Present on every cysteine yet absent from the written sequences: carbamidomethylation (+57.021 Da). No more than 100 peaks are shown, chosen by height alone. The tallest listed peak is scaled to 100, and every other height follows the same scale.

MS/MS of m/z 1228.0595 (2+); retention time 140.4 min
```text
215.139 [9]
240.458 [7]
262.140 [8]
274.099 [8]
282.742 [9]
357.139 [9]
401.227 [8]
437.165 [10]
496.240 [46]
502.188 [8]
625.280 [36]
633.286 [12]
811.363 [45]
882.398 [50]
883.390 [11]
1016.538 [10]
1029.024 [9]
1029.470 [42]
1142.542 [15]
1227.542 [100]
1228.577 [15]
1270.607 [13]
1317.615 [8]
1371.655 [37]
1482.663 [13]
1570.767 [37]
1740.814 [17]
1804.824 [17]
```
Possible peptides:
  YTGDTISM[Oxidation]AQTQLFAWEAYDK: almost certain, 99%
Matched intensity: 65%
Cleavages seen: 12 of 20
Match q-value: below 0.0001
From protein: Pre-mRNA-splicing factor SLU7 (Slu7, Q8BHJ9)
Protein positions: 317-337
Species: Mus musculus
Precursor neutral mass: 2454.104 Da
Fragment annotation: 262.140 y2, 496.240 y4, 625.280 y5, 811.363 y6, 882.398 y7, 1029.470 y8, 1142.542 y9, 1270.607 y10, 1371.655 y11, 1570.767 y13, 1804.824 y15, 437.165 b4, 1740.814 y15-CH4SO, 633.286 b6-H2O, 215.139 int TI

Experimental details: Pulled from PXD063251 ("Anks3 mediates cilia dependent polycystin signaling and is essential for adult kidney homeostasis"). Sample: Mus musculus. Recorded for this sample: strain: Pkd1 flox/flox; Pax8rtTA; TetOCre; material: primary kidney cell culture; extract: anti-Anks3 immunoprecipitate, 75 kDa gel band. Digestion protease: trypsin. The experiment used Q Exactive Plus as its mass spectrometer.